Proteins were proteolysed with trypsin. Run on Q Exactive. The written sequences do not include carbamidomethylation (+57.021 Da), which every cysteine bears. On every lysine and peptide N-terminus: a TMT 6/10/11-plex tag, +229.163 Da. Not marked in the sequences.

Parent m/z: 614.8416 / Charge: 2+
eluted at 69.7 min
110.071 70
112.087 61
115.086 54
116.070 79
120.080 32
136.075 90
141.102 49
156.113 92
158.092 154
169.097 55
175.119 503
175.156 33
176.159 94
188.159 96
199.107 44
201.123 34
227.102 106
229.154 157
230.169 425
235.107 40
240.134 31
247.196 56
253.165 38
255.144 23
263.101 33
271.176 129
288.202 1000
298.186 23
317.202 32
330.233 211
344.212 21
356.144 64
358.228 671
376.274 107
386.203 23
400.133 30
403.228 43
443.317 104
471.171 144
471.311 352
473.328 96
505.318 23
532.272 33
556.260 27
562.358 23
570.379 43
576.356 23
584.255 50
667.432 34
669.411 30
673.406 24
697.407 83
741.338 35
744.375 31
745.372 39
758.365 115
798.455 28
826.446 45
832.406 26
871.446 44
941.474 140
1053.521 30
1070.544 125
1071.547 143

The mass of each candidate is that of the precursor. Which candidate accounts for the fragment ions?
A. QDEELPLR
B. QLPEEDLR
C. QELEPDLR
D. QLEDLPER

B.

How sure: confident, 99%
Ion assignments:
112.087,imm(R-NH3)
158.092,y1-NH3+
175.119,y1+
199.107,int(PE-CO)
227.102,int(PE)
230.169,tag ion
271.176,y2-NH3+
288.202,y2+
330.233,a1+
356.144,int(PEE)
358.228,b1+
386.203,y3-NH3+
403.228,y3+
443.317,a2+
471.171,int(PEED)
471.311,b2+
532.272,y4+
584.255,int(PEEDL)
669.411,a4+
697.407,b4+
741.338,y6-NH3+
758.365,y6+
798.455,a5+
826.446,b5+
871.446,y7+
941.474,b6+